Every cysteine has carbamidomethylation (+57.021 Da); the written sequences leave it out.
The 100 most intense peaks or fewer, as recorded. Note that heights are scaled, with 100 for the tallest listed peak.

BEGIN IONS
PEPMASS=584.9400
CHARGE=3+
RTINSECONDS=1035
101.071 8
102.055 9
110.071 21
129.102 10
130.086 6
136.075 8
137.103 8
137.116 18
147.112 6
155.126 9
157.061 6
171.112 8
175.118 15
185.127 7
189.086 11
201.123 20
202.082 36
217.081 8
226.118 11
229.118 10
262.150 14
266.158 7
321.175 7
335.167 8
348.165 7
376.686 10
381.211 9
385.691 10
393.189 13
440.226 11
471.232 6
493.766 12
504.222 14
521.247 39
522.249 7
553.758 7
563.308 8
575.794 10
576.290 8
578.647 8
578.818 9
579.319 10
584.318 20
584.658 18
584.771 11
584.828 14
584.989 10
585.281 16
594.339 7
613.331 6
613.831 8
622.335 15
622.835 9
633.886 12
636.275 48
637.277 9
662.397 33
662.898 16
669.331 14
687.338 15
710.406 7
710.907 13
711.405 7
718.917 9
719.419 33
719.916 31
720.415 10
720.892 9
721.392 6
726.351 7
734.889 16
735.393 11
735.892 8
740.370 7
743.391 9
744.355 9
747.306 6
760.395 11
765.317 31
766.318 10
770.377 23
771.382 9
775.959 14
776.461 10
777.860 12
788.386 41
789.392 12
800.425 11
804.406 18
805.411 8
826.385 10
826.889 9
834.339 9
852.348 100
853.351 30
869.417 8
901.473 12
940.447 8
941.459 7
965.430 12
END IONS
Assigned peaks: y1+ 175.118, y2+ 262.150, y3+ 393.189, y4+ 521.247, y5+ 636.275, y6+ 765.317, y7+ 852.348, y8+ 965.430, y14++ 777.860, y15++ 826.385, b7+ 687.338, b8+ 788.386, b9+ 901.473, y4-NH3+ 504.222, y6-H2O+ 747.306, y7-H2O+ 834.339, b7-H2O+ 669.331, b7-H2O++ 335.167, b8-H2O+ 770.377, b8-H2O++ 385.691, a2+ 171.112, a8+ 760.395, imm(Q) 101.071, imm(E) 102.055, y4+ isotope 522.249, y5+ isotope 637.277, y6+ isotope 766.318, b8-H2O+ isotope 771.382, b8+ isotope 789.392, y15++ isotope 826.889, y7+ isotope 853.351
Suggested sequence: TPGRTSSTLSEDQMSR, secure
Precursor mass error: -7.2 ppm | Matched intensity: 42% | Cleavages seen: 11 of 15 | Protein match: Phosphatidylinositol 3-kinase catalytic subunit type 3 (PIK3C3, Q8NEB9) | Position in protein: 159-174

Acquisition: The sample was sourced from Homo sapiens. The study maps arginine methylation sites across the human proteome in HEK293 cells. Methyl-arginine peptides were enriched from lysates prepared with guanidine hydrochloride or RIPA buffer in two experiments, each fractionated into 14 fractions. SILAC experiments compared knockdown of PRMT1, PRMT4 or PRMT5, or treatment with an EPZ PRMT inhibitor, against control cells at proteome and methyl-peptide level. Sample details: strain: HEK293; material: cells; extract: total proteome; method: SILAC labelling; fraction: 12. Proteolysis was carried out with trypsin. Fragmentation used: HCD.